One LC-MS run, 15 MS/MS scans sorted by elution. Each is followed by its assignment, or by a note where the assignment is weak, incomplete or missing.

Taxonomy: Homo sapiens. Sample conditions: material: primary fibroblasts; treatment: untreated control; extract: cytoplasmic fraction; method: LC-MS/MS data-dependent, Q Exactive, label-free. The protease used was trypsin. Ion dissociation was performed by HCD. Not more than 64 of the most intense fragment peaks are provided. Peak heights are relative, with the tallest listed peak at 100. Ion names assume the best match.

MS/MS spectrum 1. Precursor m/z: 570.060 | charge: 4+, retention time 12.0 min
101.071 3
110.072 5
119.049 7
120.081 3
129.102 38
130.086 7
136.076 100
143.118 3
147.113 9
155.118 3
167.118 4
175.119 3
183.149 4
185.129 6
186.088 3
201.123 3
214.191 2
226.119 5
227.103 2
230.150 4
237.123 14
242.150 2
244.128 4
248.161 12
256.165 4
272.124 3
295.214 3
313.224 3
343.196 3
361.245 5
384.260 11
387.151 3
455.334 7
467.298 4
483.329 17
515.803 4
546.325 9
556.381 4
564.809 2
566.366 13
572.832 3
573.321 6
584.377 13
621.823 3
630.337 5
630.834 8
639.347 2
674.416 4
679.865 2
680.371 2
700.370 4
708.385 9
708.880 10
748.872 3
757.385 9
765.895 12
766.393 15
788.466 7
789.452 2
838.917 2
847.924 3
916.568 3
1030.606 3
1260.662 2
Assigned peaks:
101.071,imm. Q
129.102,y1-H2O
130.086,y1-NH3
136.076,imm. Y
147.113,y1
185.129,int LA
186.088,int GQ
201.123,int VT
214.191,a2
230.150,y2-H2O
242.150,int QL
248.161,y2
256.165,int LAA
272.124,int GVD
295.214,b3-H2O
313.224,b3
343.196,int QLT
361.245,y3
384.260,b4
387.151,int GVDN(+0.98)
455.334,a5
483.329,b5
515.803,y9 2+
546.325,y5
556.381,a6
564.809,y10-NH3 2+
566.366,b6-H2O
573.321,y10 2+
584.377,b6
621.823,y11-H2O 2+
630.834,y11 2+
674.416,y6
680.371,y12 2+
700.370,y13-NH3 2+
708.880,y13 2+
757.385,y14-NH3 2+
765.895,y14 2+
766.393,y14 2+ iso1
788.466,y7
838.917,y15-NH3 2+
916.568,y8
1030.606,y9
1260.662,y11
Shortlist:
1) KLAAVTYNGVDN(+0.98)NKNKGQLTK, probability 55%
2) KLAAVTYN(+0.98)GVDNNKNKGQLTK, probability 40%
The site of the modification is ambiguous.

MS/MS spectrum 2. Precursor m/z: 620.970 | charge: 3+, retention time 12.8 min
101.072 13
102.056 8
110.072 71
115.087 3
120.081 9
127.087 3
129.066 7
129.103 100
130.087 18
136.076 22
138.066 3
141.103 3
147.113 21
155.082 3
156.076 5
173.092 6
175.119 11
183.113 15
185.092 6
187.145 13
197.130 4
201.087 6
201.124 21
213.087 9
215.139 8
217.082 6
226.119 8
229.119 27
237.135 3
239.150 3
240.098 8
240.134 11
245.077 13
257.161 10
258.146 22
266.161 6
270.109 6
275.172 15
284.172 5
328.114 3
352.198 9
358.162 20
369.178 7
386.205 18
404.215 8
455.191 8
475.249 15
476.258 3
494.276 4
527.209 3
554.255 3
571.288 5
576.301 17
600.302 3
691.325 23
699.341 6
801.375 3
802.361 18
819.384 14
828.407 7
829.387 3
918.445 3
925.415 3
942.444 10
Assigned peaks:
101.072,imm. Q
102.056,imm. E
129.103,y1-H2O
130.087,y1-NH3
147.113,y1
201.124,a2
229.119,b2
257.161,y2-H2O
258.146,y2-NH3
275.172,y2
358.162,b3
386.205,y3-H2O
404.215,y3
475.249,y4
576.301,y5
691.325,y6
801.375,y7-H2O
802.361,y7-NH3
819.384,y7
828.407,b7
918.445,y8
925.415,b8-NH3
942.444,b8
Shortlist:
1) IDEIKNDNVQDTAEQK picked at isotope +1, probability 90%
Elemental formula: C76H126N22O32

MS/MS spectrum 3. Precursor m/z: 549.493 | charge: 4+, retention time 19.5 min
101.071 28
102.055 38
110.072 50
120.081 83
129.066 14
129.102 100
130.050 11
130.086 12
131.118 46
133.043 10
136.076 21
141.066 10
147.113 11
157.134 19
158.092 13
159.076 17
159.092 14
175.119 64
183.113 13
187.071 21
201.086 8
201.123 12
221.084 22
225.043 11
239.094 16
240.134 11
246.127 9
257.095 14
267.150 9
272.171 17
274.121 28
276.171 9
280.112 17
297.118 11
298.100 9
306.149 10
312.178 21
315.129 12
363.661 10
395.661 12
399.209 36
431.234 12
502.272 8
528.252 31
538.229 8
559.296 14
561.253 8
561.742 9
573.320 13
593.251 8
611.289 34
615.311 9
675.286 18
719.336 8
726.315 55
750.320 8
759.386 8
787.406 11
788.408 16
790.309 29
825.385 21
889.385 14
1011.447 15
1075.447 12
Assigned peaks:
101.071,imm. Q
102.055,imm. E
110.072,imm. H
120.081,imm. F
133.043,imm. C(cam)
158.092,y1-NH3
175.119,y1
246.127,a2
274.121,b2
297.118,int ENA-H2O
312.178,y2
315.129,int ENA
363.661,y6-CH4SO 2+
395.661,y6 2+
399.209,y3
528.252,y4
538.229,y9 2+
593.251,y10-H2O 2+
611.289,y5-CH4SO
675.286,y5
726.315,y6-CH4SO
790.309,y6
825.385,y7-CH4SO
889.385,y7
1011.447,y9-CH4SO
1075.447,y9
Shortlist:
1) LC(+57.02)FKENAEQGEVDM(+15.99)ESHR, probability 99%
Elemental formula: C89H139N27O34S2

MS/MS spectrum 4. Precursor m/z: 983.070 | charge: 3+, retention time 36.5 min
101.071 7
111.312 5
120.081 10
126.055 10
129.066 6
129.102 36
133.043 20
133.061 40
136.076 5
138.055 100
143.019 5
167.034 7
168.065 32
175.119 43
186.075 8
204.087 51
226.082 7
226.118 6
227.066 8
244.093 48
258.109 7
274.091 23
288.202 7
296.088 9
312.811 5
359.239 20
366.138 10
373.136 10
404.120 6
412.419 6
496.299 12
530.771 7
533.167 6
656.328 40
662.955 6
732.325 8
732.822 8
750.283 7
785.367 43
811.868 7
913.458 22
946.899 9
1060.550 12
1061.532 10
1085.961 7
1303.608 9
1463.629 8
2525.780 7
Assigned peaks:
101.071,imm. Q
120.081,imm. F
133.043,imm. C(cam)
175.119,y1
226.082,b2-H2O
227.066,b2-NH3
244.093,b2
258.109,int QE
288.202,y2
359.239,y3
373.136,b3
404.120,int C(+57.02)NE
496.299,y4
530.771,y8 2+
533.167,b4
656.328,y5
732.325,y11 2+
732.822,y11 2+ iso1
785.367,y6
913.458,y7
946.899,y15-NH3 2+
1060.550,y8
1085.961,y17 2+
1303.608,y10
1463.629,y11
Shortlist:
1) DQEC(+57.02)DKFNQC(+57.02)GTC(+57.02)NEFKEC(+57.02)HAIR picked at isotope +1, probability 85%
Elemental formula: C118H180N38O43S4

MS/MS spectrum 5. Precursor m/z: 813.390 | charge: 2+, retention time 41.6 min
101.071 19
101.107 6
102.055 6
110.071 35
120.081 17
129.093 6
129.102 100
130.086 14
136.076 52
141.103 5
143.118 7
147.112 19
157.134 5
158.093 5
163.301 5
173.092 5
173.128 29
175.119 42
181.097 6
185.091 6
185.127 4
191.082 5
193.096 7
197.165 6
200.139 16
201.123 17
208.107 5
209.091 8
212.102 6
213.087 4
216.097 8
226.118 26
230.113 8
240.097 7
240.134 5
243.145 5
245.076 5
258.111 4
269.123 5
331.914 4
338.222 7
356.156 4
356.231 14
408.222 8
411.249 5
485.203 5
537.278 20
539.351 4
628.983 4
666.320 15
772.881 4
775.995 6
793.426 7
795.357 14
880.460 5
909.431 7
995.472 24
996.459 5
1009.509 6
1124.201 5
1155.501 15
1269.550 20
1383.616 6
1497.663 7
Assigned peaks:
101.071,imm. Q
101.107,a1
102.055,imm. E
120.081,imm. F
158.093,y1-NH3
175.119,y1
226.118,b2-NH3
243.145,b2
338.222,b3-H2O
356.231,b3
537.278,y4
666.320,y5
795.357,y6
995.472,y8
1155.501,y9
1269.550,y10
Shortlist:
1) KNINC(+57.02)SIEESFQR picked at isotope +1, probability 85%
2) KNIN(+0.98)C(+57.02)SIEESFQR, probability 5%
Either deamidation, or the instrument picked a heavier isotope.
Elemental formula: C67H109N21O24S

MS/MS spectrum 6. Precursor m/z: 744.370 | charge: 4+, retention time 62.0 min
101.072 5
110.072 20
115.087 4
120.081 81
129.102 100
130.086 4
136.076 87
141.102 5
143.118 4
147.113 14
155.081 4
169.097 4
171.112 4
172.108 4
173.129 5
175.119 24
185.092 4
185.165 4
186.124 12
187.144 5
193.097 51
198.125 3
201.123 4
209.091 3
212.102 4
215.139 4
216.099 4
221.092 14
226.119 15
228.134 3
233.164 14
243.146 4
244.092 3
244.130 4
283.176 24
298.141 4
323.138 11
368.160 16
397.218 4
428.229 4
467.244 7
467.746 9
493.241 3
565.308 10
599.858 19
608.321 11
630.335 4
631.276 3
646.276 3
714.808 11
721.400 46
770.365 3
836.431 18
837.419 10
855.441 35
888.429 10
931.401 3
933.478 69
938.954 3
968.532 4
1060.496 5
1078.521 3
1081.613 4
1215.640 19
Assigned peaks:
101.072,imm. Q
120.081,imm. F
136.076,imm. Y
155.081,int PG
175.119,y1
186.124,int GK
193.097,a2
212.102,int NP
216.099,int QD-CO
221.092,b2
228.134,int IN
243.146,int NK
244.092,int QD
283.176,int PGK
368.160,b3
397.218,int KNPG
467.244,y8 2+
467.746,y8 2+ iso1
493.241,int SYKN
565.308,y4
608.321,y11 2+
721.400,y6
836.431,y7
837.419,b7
933.478,y8
938.954,y17-NH3 2+
1060.496,b19-H2O 2+
1215.640,y11
Shortlist:
1) GYFINNKQDGESYKNPGKPDGVNYIR picked at isotope +1, probability 90%
Elemental formula: C132H197N37O42

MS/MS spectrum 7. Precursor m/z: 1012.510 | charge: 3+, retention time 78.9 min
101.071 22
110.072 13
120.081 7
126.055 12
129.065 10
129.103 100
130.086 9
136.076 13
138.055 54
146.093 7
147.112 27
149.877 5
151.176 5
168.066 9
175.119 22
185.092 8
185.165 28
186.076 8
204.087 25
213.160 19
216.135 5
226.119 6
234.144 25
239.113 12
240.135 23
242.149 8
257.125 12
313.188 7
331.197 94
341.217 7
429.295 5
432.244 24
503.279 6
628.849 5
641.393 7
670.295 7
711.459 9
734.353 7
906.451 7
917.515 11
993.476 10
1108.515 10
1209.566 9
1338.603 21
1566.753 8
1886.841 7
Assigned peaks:
101.071,imm. Q
129.103,y1-H2O
130.086,y1-NH3
147.112,y1
185.092,int PS
185.165,a2
213.160,b2
216.135,y2-H2O
234.144,y2
242.149,int LQ
257.125,int QQ
313.188,y3-H2O
331.197,y3
341.217,b3
432.244,y4
503.279,y5
906.451,y10
993.476,y11
1108.515,y12
1209.566,y13
1338.603,y14
Shortlist:
1) VLQQKLEAIEDDSVKETDSSSASAATPSK picked at isotope +1, probability 90%
Elemental formula: C126H212N34O52

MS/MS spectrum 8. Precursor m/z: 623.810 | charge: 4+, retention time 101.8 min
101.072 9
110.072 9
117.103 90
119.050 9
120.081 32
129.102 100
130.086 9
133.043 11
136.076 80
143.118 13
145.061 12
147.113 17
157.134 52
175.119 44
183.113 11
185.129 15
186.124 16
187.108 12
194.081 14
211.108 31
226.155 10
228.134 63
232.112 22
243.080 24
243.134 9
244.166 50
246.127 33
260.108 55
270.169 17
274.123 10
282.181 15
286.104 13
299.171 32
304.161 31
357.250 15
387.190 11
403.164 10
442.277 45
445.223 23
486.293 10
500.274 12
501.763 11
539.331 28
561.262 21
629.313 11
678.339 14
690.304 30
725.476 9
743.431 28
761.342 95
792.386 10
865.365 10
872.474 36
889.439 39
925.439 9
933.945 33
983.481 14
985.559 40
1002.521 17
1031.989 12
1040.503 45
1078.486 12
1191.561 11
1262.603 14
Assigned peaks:
101.072,imm. Q
120.081,imm. F
175.119,y1
211.108,b2-NH3
228.134,b2
299.171,b3
304.161,y2
445.223,y7 2+
500.274,int EEIK
501.763,y8 2+
561.262,y4
690.304,y5
761.342,y6
889.439,y7
925.439,y15-NH3 2+
933.945,y15 2+
983.481,y16 2+
1002.521,y8
1031.989,y17-NH3 2+
1040.503,y17 2+
Shortlist:
1) VQAINVSSRFEEEIKAEQEER picked at isotope +1, probability 45%
2) VQAIN(+0.98)VSSRFEEEIKAEQEER, probability 45%

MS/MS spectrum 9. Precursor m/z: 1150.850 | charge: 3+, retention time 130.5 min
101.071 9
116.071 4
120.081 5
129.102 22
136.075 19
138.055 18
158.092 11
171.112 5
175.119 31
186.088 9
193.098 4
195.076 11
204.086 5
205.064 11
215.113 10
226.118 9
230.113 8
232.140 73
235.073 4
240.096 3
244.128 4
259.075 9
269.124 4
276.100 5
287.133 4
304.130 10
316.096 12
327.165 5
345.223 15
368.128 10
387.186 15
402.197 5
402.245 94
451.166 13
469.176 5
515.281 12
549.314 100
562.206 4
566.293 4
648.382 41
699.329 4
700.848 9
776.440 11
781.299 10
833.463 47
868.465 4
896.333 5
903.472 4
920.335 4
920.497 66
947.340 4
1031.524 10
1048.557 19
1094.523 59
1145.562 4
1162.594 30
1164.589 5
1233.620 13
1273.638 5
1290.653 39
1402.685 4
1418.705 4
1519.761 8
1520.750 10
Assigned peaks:
101.071,imm. Q
120.081,imm. F
136.075,imm. Y
158.092,y1-NH3
171.112,b2
175.119,y1
186.088,int QG
215.113,y2-NH3
230.113,int TQ
232.140,y2
287.133,int DK(+43.01)
345.223,y3
387.186,b4
402.245,y4
549.314,y5
648.382,y6
700.848,y14-H2O 2+
776.440,y7
833.463,y8
903.472,y9-NH3
920.497,y9
1031.524,y10-NH3
1048.557,y10
1145.562,y11-NH3
1162.594,y11
1273.638,y13-NH3
1290.653,y13
1418.705,y14
1519.761,y15
Shortlist:
1) LGTDK(+43.01)C(+57.02)DNSSMSLQMGYTQGANQSGQVFGLGR, probability 95%
Elemental formula: C140H224N44O52S3

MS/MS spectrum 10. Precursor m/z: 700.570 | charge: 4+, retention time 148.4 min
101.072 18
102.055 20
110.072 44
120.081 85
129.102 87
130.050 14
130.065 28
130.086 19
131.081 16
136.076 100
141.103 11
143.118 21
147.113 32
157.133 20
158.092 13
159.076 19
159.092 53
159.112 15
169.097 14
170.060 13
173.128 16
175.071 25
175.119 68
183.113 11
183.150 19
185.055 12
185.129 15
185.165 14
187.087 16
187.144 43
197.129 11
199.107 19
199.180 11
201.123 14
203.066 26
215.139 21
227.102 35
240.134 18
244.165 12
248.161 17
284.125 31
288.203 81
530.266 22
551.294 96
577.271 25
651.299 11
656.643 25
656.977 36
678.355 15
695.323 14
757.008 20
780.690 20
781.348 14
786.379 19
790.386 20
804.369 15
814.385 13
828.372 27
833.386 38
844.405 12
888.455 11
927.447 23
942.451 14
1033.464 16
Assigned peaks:
102.055,imm. E
131.081,int SA-CO
136.076,imm. Y
158.092,y1-NH3
159.076,int SA
159.092,imm. W
175.071,a2
175.119,y1
185.055,b2-H2O
203.066,b2
284.125,b3-H2O
288.203,y2
530.266,y13 3+
551.294,y9 2+
656.643,y16 3+
656.977,y16 3+ iso1
678.355,y11-NH3 2+
757.008,y18 3+
780.690,y19 3+
786.379,y13-NH3 2+
804.369,y20 3+
833.386,y21 3+
888.455,y7
1033.464,y17-NH3 2+
Shortlist:
1) DSVSAAWDTYDTDRDGRVGWEELR, probability 90%
Elemental formula: C119H175N35O44

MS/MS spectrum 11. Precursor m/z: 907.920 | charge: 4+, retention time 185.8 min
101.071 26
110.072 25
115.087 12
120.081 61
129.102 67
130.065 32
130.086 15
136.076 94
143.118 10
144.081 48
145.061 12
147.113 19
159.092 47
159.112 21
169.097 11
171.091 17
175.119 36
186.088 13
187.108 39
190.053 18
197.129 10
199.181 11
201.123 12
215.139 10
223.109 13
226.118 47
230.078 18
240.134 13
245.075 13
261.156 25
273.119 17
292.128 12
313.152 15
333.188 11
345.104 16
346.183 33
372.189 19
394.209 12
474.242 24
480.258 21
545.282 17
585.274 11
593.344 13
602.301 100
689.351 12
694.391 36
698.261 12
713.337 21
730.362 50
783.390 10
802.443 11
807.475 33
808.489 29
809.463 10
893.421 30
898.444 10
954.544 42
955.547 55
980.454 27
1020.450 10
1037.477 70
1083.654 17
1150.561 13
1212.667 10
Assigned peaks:
101.071,imm. Q
120.081,imm. F
136.076,imm. Y
145.061,int SG
159.092,imm. W
159.112,a2
169.097,b2-H2O
175.119,y1
186.088,int GQ
187.108,b2
201.123,int VT
226.118,b3-H2O
230.078,int ND
245.075,int ED
273.119,int SGQ
292.128,int YQ
313.152,int PQS
345.104,int NDD
346.183,y3
372.189,b4
474.242,y4
545.282,y5
585.274,y6-NH3
602.301,y6
713.337,y7-NH3
730.362,y7
893.421,y8
980.454,y9
1020.450,y10-NH3
1037.477,y10
1150.561,y11
Shortlist:
1) VSGQPQSVTASSDKAFEDWLNDDLGSYQGAQGNR picked at isotope +1, probability 80%
2) VSGQPQSVTASSDKAFEDWLN(+0.98)DDLGSYQGAQGNR, probability 5%
Either deamidation, or the instrument picked a heavier isotope.

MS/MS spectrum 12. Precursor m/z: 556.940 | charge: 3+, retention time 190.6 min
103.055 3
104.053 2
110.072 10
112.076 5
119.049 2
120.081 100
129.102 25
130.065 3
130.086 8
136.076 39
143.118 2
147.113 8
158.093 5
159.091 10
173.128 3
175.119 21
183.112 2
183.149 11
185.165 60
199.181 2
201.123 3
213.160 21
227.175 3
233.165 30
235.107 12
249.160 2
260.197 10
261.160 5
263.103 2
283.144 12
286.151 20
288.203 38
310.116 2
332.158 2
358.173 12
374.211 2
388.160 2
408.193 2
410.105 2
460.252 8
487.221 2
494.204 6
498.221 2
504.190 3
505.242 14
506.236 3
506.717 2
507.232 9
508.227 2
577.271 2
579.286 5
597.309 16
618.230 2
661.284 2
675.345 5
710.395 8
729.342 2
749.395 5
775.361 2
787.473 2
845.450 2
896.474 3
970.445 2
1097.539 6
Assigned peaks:
110.072,imm. H
120.081,imm. F
136.076,imm. Y
158.093,y1-NH3
159.091,imm. W
175.119,y1
233.165,a2
235.107,int FS
261.160,b2
288.203,y2
310.116,int HGD
460.252,y4
597.309,y5
710.395,y6
896.474,y7
Shortlist:
1) FLYFSN(+0.98)WLHGDLR, probability 50%
2) FLYFSNWLHGDLR picked at isotope +1, probability 40%
Either deamidation, or the instrument picked a heavier isotope.

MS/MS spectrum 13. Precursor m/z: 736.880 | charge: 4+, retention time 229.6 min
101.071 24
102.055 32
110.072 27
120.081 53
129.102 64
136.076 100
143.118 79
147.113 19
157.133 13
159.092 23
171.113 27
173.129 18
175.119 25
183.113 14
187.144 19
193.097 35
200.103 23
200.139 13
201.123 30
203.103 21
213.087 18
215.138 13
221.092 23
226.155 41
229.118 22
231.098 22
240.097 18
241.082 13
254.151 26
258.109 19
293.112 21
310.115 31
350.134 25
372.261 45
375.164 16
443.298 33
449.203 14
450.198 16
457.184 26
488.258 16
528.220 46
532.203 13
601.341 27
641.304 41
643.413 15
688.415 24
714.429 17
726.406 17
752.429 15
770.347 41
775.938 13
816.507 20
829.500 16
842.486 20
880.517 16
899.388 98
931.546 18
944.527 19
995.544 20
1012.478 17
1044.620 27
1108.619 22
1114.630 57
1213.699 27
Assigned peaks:
101.071,imm. Q
102.055,imm. E
110.072,imm. H
120.081,imm. F
129.102,y1-H2O
136.076,imm. Y
143.118,int GL-CO
147.113,y1
159.092,imm. W
171.113,int GL
173.129,int TV-CO
183.113,int TV-H2O
193.097,int GY-CO
200.103,int AQ
201.123,int TV
221.092,int GY
226.155,int PK
229.118,int EV
293.112,int YE
310.115,b3
350.134,int GYE
372.261,y3
443.298,y4
449.203,int GYEV
450.198,b8 2+
457.184,b4
528.220,b5
641.304,b6
643.413,y6
770.347,b7
829.500,y7
899.388,b8
944.527,y8
1012.478,b9
1114.630,y10
1213.699,y11
Shortlist:
1) DGHFALEELAQAGYEVVGLDWTVAPKK picked at isotope +1, probability 90%
Elemental formula: C135H203N33O41

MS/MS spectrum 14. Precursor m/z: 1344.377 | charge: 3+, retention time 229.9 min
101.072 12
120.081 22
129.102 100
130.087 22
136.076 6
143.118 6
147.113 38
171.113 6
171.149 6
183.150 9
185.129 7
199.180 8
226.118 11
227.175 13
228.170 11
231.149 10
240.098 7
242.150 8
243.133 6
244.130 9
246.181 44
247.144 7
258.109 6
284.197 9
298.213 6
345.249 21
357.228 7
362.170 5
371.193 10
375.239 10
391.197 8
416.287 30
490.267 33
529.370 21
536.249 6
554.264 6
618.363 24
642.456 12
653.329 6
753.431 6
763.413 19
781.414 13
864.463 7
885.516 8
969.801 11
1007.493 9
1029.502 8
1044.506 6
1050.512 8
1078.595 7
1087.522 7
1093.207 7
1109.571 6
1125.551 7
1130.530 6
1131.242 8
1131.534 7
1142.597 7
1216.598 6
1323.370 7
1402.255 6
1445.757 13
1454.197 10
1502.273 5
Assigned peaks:
101.072,imm. Q
120.081,imm. F
129.102,y1-H2O
130.087,y1-NH3
136.076,imm. Y
143.118,int AV-CO
147.113,y1
171.113,int AV
185.129,int LA
199.180,int LL-CO
227.175,int LL
228.170,b2
240.098,int EQ-H2O
242.150,int QI
243.133,int IE
244.130,int DK
246.181,y2
247.144,int VF
258.109,int EQ
284.197,int LAV
298.213,int LLA
345.249,y3
357.228,b3-H2O
362.170,int VFD
371.193,int QIE
375.239,b3
391.197,int FDK
416.287,y4
490.267,b4
529.370,y5
554.264,int FDKY
618.363,b5
642.456,y6
763.413,b6-H2O
864.463,b7-CH4SO
885.516,y16 2+
1029.502,b8
1078.595,b9-CH4SO
1142.597,b9
Shortlist:
1) KVFDKYM(+15.99)TISGFQIEETIDRETSGNLEQLLLAVVK, probability 90%
Elemental formula: C180H292N44O58S

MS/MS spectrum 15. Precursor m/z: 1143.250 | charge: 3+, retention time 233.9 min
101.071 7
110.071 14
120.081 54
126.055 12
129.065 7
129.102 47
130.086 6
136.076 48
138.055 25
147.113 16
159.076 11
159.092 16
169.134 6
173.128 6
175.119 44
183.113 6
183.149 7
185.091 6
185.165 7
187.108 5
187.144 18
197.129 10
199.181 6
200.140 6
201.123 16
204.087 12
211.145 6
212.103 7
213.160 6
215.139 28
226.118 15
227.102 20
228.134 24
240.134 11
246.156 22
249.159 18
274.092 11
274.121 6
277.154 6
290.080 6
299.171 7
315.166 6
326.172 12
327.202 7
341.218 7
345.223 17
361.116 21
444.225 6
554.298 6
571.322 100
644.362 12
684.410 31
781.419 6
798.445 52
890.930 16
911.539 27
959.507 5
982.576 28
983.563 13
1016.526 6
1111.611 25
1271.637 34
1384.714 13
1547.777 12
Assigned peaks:
101.071,imm. Q
120.081,imm. F
136.076,imm. Y
159.076,b2
175.119,y1
183.149,int LP-CO
185.165,int VL-CO
187.108,int SV
200.140,int LN-CO
211.145,int LP
213.160,int VL
227.102,int PE
228.134,int LN
240.134,b3-H2O
246.156,y2
274.121,int LC(+57.02)
277.154,y5-H2O 2+
290.080,int C(+57.02)E
299.171,int ALN
315.166,b4
326.172,int PEV
327.202,int VLN
341.218,int LNL
345.223,y3
361.116,int C(+57.02)EA
444.225,b5-H2O
554.298,y5-NH3
571.322,y5
684.410,y6
781.419,y7-NH3
798.445,y7
890.930,b17 2+
911.539,y8
982.576,y9
1111.611,y10
1271.637,y11
1384.714,y12
1547.777,y13
Shortlist:
1) ASVGFGGSC(+57.02)FQKDVLNLVYLC(+57.02)EALNLPEVAR picked at isotope +1, probability 90%
Elemental formula: C152H240N40O46S2